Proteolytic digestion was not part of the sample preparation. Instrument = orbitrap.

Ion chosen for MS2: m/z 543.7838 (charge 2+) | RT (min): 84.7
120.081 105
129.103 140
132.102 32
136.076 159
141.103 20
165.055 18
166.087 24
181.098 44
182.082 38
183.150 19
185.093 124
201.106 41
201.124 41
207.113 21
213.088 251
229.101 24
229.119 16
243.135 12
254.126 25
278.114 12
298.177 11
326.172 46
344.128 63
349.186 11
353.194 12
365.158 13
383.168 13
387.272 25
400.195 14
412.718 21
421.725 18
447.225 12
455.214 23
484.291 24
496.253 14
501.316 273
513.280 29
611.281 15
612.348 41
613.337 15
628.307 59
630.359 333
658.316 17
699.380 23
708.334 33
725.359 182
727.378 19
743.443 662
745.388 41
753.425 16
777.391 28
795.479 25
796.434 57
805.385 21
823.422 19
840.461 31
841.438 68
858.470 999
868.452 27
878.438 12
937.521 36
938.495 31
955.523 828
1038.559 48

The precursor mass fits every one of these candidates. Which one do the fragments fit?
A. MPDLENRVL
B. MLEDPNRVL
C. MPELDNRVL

Choice A, MPDLENRVL. Matched b and y ions per candidate: 9 for A, 5 for B and 6 for C.

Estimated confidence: almost certain
Peak identities:
- 858.470: y7
- 955.523: y8
- 743.443: y6
- 630.359: y5
- 501.316: y4
- 213.088: PD internal
- 725.359: PDLENR internal
- 185.093: PD-CO internal
- 841.438: y7-NH3
- 344.128: b3
- 326.172: PDL internal
- 612.348: y5-H2O
- 201.124: DL-CO internal
- 201.106: a2
- 937.521: y8-H2O
- 132.102: y1
- 938.495: y8-NH3
- 840.461: y7-H2O
- 513.280: LENR internal
- 387.272: y3
- 229.101: b2
- 484.291: y4-NH3
- 455.214: PDLE internal
- 229.119: DL internal
- 613.337: y5-NH3
- 400.195: ENR internal
- 243.135: LE internal